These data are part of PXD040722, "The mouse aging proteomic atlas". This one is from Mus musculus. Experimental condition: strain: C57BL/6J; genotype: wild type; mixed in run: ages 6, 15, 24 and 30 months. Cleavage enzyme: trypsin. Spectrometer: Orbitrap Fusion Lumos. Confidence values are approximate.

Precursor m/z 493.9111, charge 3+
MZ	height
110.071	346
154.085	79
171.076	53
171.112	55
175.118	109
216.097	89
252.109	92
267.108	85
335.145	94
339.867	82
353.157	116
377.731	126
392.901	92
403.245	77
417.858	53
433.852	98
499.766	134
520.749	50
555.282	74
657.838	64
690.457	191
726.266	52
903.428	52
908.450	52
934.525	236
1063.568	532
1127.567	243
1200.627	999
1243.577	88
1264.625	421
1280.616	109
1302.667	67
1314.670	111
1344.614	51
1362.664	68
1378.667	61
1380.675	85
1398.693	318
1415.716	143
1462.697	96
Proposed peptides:
- TNHEEDK(tmtpro)M(ox)R [almost certain]
Elemental formula: C53[13C]7H99N17[15N]2O22S | Theoretical neutral mass: 1478.7108 Da | Matched intensity: 66% | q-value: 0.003 | Residues whose order the peaks leave open: E5-D6, K7-M8
Matched peaks:
| m/z | ion |
|---|---|
| 110.07 | imm(H) |
| 175.12 | y1+ |
| 216.10 | b2+ |
| 335.15 | b3-H2O+ |
| 353.16 | b3+ |
| 377.73 | y3++ |
| 499.77 | y5++ |
| 555.28 | y6-H2O++ |
| 690.46 | y3-CH4SO+ |
| 726.27 | b6+ |
| 934.53 | y5-CH4SO+ |
| 1063.57 | y6-CH4SO+ |
| 1127.57 | y6+ |
| 1200.63 | y7-CH4SO+ |
| 1264.63 | y7+ |
| 1314.67 | y8-CH4SO+ |
| 1378.67 | y8+ |